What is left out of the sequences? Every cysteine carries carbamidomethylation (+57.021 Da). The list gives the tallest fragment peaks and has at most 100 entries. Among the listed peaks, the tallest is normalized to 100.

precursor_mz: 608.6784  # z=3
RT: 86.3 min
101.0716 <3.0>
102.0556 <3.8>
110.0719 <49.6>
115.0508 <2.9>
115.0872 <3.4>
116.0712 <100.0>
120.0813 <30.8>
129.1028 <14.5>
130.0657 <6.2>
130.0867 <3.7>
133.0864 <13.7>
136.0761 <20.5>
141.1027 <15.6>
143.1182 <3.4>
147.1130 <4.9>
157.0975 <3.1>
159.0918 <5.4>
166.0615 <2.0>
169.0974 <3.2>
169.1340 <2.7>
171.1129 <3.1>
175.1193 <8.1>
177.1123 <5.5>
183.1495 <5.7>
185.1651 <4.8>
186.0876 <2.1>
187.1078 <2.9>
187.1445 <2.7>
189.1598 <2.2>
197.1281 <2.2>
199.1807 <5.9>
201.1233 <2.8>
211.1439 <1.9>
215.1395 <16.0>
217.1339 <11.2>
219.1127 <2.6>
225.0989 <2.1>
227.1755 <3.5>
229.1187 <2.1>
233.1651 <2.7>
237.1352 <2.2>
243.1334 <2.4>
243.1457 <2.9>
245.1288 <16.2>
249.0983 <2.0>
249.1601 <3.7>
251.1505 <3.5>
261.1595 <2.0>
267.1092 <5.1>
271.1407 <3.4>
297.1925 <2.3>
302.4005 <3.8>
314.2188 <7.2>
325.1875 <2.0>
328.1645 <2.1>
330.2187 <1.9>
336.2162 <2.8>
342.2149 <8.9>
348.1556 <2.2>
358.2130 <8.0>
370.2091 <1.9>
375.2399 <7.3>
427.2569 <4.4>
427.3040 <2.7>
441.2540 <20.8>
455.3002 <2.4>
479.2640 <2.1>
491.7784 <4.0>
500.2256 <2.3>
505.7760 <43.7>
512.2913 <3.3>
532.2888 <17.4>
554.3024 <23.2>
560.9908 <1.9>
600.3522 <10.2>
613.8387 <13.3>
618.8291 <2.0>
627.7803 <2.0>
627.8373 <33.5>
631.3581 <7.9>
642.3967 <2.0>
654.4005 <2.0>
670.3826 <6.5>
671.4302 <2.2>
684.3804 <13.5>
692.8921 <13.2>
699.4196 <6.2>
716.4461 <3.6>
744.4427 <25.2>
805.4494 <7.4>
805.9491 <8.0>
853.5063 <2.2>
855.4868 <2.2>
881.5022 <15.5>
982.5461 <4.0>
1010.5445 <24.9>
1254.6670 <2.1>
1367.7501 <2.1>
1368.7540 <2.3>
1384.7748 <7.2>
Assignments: 116.0712 -> y(1) +P | 215.1395 -> y(2) +V | 532.2888 -> b(4) | 631.3581 -> b(5) +V | 744.4427 -> b(6) +L | 881.5022 -> b(7) +H | 441.2540 -> b(7)²⁺ | 1010.5445 -> b(8) +E | 505.7760 -> b(8)²⁺ | 554.3024 -> b(9)²⁺ +P | 1254.6670 -> b(10) +F | 627.8373 -> b(10)²⁺ | 1367.7501 -> b(11) +L | 684.3804 -> b(11)²⁺ | 805.4494 -> b(12)²⁺ +K(+114.04) | 197.1281 -> y(2)-H2O | 618.8291 -> b(10)-H2O²⁺ | 716.4461 -> a(6) | 853.5063 -> a(7) | 982.5461 -> a(8) | 217.1339 -> internal-PF-CO | 233.1651 -> internal-LF-CO | 245.1288 -> internal-PF | 249.0983 -> internal-HE-H2O | 251.1505 -> internal-LH | 261.1595 -> internal-LF | 267.1092 -> internal-HE | 314.2188 -> internal-K(+114.04)V-CO | 342.2149 -> internal-K(+114.04)V | 358.2130 -> internal-PFL | 455.3002 -> internal-LK(+114.04)V | 479.2640 -> internal-VLHE | 600.3522 -> internal-PFLK(+114.04) | 699.4196 -> internal-PFLK(+114.04)V | 102.0556 -> E immonium | 110.0719 -> H immonium | 120.0813 -> F immonium | 805.9491 -> b(12)²⁺+i | 1368.7540 -> b(11)+i
Best candidate: RLFDVLHEPFLK(+114.04)VP
Confidence: 99%
Runners-up: -
Elemental formula: C87H134N22O21
Precursor error: +2.2 ppm
Cleavages seen: 10 of 13
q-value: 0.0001
Protein match: DNA excision repair protein ERCC-1 (ERCC1, P07992)
Order taken from the database: R1-D4

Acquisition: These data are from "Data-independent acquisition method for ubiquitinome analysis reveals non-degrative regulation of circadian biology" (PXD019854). Source organism: Homo sapiens. Enzyme: trypsin. Instrument = Q Exactive; fragmentation = HCD.